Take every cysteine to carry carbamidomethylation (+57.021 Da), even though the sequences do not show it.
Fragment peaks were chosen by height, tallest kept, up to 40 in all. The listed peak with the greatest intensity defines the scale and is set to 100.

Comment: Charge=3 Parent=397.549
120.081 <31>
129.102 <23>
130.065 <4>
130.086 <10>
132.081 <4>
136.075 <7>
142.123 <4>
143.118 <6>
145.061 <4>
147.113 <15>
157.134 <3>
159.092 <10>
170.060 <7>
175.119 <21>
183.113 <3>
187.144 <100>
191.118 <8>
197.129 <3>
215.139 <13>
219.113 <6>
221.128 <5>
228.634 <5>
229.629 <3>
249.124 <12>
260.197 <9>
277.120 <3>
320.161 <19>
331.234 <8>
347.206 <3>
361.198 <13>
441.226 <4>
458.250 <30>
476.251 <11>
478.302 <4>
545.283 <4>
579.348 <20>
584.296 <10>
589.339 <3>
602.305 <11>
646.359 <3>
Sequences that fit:
#1 KAFELGSPWR (0.99)
PTMs: none
Chemical formula: C56H83N15O14
Source protein: Aldehyde dehydrogenase 1A1 (ALDH1A1, P27463)
Observed mass: 1189.625 Da
Stretches of unproven order: K1-F3
Matched peaks:
- 175.119: y1 +R
- 361.198: y2 +W
- 458.250: y3 +P
- 229.629: y3^2+
- 545.283: y4 +S
- 602.305: y5 +G
- 347.206: b3 +KAF
- 476.251: b4 +E
- 589.339: b5 +L
- 646.359: b6 +G
- 441.226: y3-NH3
- 584.296: y5-H2O
- 183.113: b2-NH3
- 120.081: F immonium
- 159.092: W immonium

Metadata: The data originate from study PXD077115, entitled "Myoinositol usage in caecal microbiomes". Species of origin: Gallus gallus. The study asks how gut bacteria of laying hens use myo-inositol, using anaerobic enrichment cultures from ileal and caecal digesta of three hens grown in minimal medium without myo-inositol, with unlabelled myo-inositol or with 13C-labelled myo-inositol. Cultures were sampled over a 36 h time course for metaproteomics with protein stable-isotope probing and 13C-NMR metabolomics. Experimental condition: material: enrichment culture cell pellet from caecal digesta; treatment: 13C-labelled myo-inositol, 1 mM; dose: 1 mM; time: 8 hour incubation; medium: anaerobic minimal medium, 39 °C. Digestion: trypsin. Instrument and fragmentation method: Q Exactive HF, HCD.